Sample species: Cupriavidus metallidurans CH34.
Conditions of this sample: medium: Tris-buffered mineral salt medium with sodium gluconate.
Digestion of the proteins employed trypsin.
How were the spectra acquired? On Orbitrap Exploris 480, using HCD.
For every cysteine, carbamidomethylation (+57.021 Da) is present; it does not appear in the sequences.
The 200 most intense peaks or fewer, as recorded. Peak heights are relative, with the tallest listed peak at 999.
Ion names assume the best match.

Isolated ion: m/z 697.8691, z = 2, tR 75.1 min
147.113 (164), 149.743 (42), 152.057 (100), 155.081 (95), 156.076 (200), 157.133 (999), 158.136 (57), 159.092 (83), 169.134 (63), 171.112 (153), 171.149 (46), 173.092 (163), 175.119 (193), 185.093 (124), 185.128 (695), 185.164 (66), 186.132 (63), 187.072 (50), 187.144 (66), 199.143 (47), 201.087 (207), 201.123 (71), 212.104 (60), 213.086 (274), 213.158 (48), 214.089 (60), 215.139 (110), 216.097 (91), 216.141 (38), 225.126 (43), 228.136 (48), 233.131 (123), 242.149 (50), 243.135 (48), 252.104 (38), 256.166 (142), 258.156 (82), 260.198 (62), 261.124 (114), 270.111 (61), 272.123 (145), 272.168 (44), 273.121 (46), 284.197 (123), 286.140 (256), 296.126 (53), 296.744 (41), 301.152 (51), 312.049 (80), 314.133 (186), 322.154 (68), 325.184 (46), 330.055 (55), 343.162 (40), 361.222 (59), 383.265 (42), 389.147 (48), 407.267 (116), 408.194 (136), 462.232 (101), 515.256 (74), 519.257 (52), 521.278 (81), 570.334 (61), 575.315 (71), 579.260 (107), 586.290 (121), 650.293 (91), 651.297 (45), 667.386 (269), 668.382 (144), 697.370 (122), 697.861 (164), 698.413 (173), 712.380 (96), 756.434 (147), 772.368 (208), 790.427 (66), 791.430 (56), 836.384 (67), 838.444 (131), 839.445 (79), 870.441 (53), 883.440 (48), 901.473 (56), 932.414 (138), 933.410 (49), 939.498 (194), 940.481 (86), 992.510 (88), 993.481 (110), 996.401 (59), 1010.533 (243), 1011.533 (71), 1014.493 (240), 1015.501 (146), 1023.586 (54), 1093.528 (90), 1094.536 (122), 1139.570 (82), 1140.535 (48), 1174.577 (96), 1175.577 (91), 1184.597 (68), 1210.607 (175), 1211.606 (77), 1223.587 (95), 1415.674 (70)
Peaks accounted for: y1 = 147.113, a2 = 157.133, a2 iso1 = 158.136, b2 = 185.128, b2 iso1 = 186.132, b3 = 256.166, y2 = 260.198, internal AEA = 272.123, internal TGN = 273.121, y3 = 407.267, internal PYF = 408.194, internal PYFL = 521.278, y4 = 570.334, y5 = 667.386, y7 = 838.444, y7 iso1 = 839.445, y8 = 939.498, y9-18 = 992.510, y9 = 1010.533, y9 iso1 = 1011.533, y10 = 1139.570, y11 = 1210.607, y11 iso1 = 1211.606
Best hit: AIAEATGNPYFLK (prob. 99%)
Chemical formula: C65H99N15O19 | Share of listed intensity explained: 35% | Bonds covered: 10 of 12 | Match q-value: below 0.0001 | Organism: Cupriavidus metallidurans | Observed mass: 1393.724 Da | Order not shown by the fragments: A1-I2, G7-N8
Probably mixed in: IGDLCWAAADM[Oxidation]R [z=2] - b2 = 171.112, y1 = 175.119, b3 = 286.140, y2 = 322.154, y5 = 579.260, y6 = 650.293, y8 = 996.401